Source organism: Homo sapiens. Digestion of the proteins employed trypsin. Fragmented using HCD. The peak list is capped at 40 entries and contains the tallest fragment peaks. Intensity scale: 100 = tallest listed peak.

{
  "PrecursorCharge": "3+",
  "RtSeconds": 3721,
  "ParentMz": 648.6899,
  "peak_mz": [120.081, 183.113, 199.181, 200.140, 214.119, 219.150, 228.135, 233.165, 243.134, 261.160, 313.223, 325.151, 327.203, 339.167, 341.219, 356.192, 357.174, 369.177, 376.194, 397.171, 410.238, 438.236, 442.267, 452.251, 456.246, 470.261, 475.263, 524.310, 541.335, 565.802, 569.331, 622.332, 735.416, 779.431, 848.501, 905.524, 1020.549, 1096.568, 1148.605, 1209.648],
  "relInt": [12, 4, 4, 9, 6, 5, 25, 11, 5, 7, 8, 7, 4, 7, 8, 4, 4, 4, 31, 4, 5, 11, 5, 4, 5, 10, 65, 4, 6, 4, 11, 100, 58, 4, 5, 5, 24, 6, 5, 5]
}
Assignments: 120.081 is immonium F, 200.140 is a(3), 214.119 is internal VN, 228.135 is b(3), 233.165 is internal LF-CO, 243.134 is internal LE, 261.160 is internal LF, 313.223 is a(4), 327.203 is internal VNL, 341.219 is b(4), 356.192 is internal NLQ, 357.174 is internal LQN(+0.98), 376.194 is y(3), 442.267 is a(5), 452.251 is b(5)-H2O, 456.246 is internal LEVN, 470.261 is b(5), 475.263 is y(4), 541.335 is a(6), 565.802 is y(10)-H2O²⁺, 569.331 is b(6), 622.332 is y(5), 735.416 is y(6), 779.431 is b(8)-NH3, 848.501 is y(7), 905.524 is y(8), 1020.549 is y(9), 1096.568 is b(11), 1148.605 is y(10), 1209.648 is b(12)
Top hit: GGLLEVNLQN(+0.98)GILFVNSR, 0.99
Modified residues: deamidation on N10 | Chemical formula: C86H142N24O27 | Mass error: +0.1 ppm | Share of listed intensity explained: 89% | Backbone bonds with an ion: 12 of 17 | From protein: Protocadherin alpha-4 (PCDHA4, Q9UN74) | Protein positions: 72-89 | Species: Homo sapiens | Order not fixed by the main ion series: G1-L3, N7-L8, N16-R18